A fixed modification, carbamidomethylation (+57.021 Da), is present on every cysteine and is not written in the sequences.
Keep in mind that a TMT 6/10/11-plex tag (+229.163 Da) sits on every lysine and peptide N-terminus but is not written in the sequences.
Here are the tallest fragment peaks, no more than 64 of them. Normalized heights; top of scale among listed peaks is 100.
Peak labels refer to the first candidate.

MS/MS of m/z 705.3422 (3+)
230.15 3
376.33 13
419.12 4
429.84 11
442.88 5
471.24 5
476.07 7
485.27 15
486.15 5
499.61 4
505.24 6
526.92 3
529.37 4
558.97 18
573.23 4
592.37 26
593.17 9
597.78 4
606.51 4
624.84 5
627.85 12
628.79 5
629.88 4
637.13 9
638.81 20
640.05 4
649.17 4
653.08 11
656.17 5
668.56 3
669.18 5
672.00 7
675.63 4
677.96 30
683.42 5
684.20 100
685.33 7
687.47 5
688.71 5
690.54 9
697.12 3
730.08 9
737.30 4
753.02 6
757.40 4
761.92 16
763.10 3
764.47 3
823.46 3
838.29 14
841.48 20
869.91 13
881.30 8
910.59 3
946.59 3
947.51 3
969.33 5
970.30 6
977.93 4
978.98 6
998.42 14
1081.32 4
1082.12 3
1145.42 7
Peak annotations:
  376.33 y1 +K
  505.24 y2 +E
  592.37 y3 +S
  838.29 y5 +MD
  998.42 y6 +C
  1145.42 y7 +M[Oxidation]
  573.23 y7 2+
  637.13 y8 2+ +Q
  841.48 b5
  485.27 b6 2+ +Q
  558.97 b7 2+ +M[Oxidation]
  638.81 b8 2+ +C
  761.92 b10 2+ +MD
  869.91 b12 2+ +SE
  823.46 b5-H2O
  593.17 y3 isotope
Putative IDs: {"LVFDHQM[Oxidation]CMDSEK": 0.99}
PTMs: oxidation on M7; Mass error: -0.0 ppm; Cleavages seen: 7 of 12; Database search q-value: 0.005

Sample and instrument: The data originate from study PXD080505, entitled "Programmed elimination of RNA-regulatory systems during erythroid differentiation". The study's record names Homo sapiens and Mus musculus. Sample details: material: sorted blood reticulocytes; method: TMT multiplexed, SPS-MS3 with FAIMS; fraction: BPRP fraction 06. The peptides result from digestion with trypsin. Ions fragmented via CID. Fragments were measured at unit resolution, so match them within 0.5 m/z.